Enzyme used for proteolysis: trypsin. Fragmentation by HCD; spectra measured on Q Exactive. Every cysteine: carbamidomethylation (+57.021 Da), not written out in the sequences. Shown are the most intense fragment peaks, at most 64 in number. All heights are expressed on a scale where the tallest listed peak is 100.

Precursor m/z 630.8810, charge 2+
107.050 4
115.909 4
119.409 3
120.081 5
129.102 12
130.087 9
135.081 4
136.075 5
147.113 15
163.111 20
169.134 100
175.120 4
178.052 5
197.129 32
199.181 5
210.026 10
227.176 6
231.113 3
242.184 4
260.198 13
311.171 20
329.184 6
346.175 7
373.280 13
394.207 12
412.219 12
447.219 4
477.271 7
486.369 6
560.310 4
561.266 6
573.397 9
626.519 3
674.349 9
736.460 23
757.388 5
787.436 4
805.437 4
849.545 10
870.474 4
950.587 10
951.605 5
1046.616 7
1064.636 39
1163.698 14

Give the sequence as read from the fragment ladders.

From precursor m/z 630.8810 and charge 2+, the neutral mass comes to 1259.747 Da.

y series, C-terminal residue first, counted from water plus a proton (19.018):
y1 147.113: +128.095 = K
y2 260.198: +113.085 = L/I
y3 373.280: +113.082 = L/I
y4 486.369: +113.089 = L/I
y5 573.397: +87.028 = S
y6 736.460: +163.063 = Y
y7 849.545: +113.085 = L/I
y8 950.587: +101.042 = T
y9 1064.636: +114.049 = N
y10 1163.698: +99.062 = V
From the end of the y ladder to the whole peptide (MH+): 97.06 = P

b ladder, starting at 1.007 for a proton, read from the N-terminus:
b2 197.129: +196.122 = a gap (could be P + V, in either order)
b3 311.171: +114.042 = N
b4 412.219: +101.048 = T

The match is PVNTIYSILLK (calculated mass 1259.749 Da). Caveat: nothing in these steps tells L from I.

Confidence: firm, 99%
Fragment annotation: 147.113 y1, 260.198 y2, 373.280 y3, 486.369 y4, 573.397 y5, 736.460 y6, 849.545 y7, 950.587 y8, 1064.636 y9, 1163.698 y10, 197.129 b2, 311.171 b3, 412.219 b4, 129.102 y1-H2O, 130.087 y1-NH3, 242.184 y2-H2O, 1046.616 y9-H2O, 394.207 b4-H2O, 757.388 b7-H2O, 870.474 b8-H2O, 169.134 a2, 199.181 internal-IL-CO, 227.176 internal-IL, 329.184 internal-NTI, 477.271 internal-IYSI, 136.075 immonium Y